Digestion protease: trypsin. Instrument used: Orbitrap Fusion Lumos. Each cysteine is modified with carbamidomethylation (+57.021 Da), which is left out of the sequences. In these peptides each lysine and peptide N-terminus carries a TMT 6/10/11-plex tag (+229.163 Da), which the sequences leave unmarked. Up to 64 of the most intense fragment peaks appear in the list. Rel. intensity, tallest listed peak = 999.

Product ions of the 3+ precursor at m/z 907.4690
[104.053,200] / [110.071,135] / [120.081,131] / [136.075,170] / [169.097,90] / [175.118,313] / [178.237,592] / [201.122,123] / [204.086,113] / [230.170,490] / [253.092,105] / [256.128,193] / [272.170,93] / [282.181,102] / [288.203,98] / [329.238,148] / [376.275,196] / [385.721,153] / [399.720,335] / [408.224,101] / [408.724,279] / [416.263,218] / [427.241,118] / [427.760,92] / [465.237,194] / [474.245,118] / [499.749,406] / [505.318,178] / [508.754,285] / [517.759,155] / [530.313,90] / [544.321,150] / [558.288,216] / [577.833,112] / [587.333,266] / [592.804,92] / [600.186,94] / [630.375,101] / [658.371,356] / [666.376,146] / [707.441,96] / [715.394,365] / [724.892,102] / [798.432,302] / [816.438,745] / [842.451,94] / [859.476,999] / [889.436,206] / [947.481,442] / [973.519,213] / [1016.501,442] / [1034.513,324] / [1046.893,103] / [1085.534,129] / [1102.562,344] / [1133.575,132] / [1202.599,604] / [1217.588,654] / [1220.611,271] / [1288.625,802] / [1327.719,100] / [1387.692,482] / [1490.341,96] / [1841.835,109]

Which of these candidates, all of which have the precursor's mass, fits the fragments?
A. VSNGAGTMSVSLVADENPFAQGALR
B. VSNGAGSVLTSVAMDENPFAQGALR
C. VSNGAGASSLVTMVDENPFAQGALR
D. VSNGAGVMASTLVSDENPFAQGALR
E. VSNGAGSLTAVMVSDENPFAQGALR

A; VSNGAGTMSVSLVADENPFAQGALR. Tally of matched b and y ions: 19 for A, 13 for B, 13 for C, 13 for D and 13 for E.

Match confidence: confident, 99%
Identified fragments:
- imm. M, 104.053
- imm. F, 120.081
- y(1), 175.118
- internal-SL, 201.122
- whole tag, 230.170
- y(2), 288.203
- b(1), 329.238
- b(3), 530.313
- y(5), 544.321
- b(4), 587.333
- a(5), 630.375
- b(5), 658.371
- b(6), 715.394
- b(7)-H2O, 798.432
- b(7), 816.438
- y(8)-NH3, 842.451
- y(8), 859.476
- b(8), 947.481
- y(9), 973.519
- b(9)-H2O, 1016.501
- b(9), 1034.513
- y(10)-NH3, 1085.534
- y(10), 1102.562
- b(10), 1133.575
- b(11)-H2O, 1202.599
- y(11), 1217.588
- b(11), 1220.611
- y(12), 1288.625
- y(13), 1387.692